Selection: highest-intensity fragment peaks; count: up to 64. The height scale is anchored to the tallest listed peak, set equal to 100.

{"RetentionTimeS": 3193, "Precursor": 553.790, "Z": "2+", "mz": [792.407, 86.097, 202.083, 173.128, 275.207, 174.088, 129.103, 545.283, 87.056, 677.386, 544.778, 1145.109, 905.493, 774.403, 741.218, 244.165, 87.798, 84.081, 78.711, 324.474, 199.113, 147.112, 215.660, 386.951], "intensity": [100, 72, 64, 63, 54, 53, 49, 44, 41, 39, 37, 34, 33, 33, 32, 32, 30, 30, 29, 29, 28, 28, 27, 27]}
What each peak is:
84.081 imm. K-NH3
86.097 imm. L/I
87.056 a1
129.103 y1-H2O
147.112 y1
174.088 a2
202.083 b2
275.207 y2
544.778 precursor-H2O++
545.283 precursor-NH3++
677.386 y6
774.403 y7-H2O
792.407 y7
905.493 y8
Proposed sequence: NSLDSSIDKK 99%
Formula: C45H79N13O19
Calculated mass: 1105.5615 Da
Matched intensity: 67%
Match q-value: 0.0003
Species: Saccharomyces cerevisiae
Observed mass: 1105.565 Da
Order not shown by the fragments: N1-S2, S5-D8

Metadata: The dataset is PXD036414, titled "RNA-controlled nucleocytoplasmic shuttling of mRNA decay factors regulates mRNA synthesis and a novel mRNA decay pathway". Sample species: Saccharomyces cerevisiae. FLAG-tagged Xrn1 interactome affinity purified from yeast, separated by SDS-PAGE, in-gel trypsin digestion, LC-MS/MS on Q Exactive. Sample conditions: treatment: anti-FLAG pull-down (bait Xrn1-FLAG); extract: SDS-PAGE in-gel tryptic digest. Enzymatic digestion was performed using trypsin. Acquisition details: instrument Q Exactive, fragmentation HCD.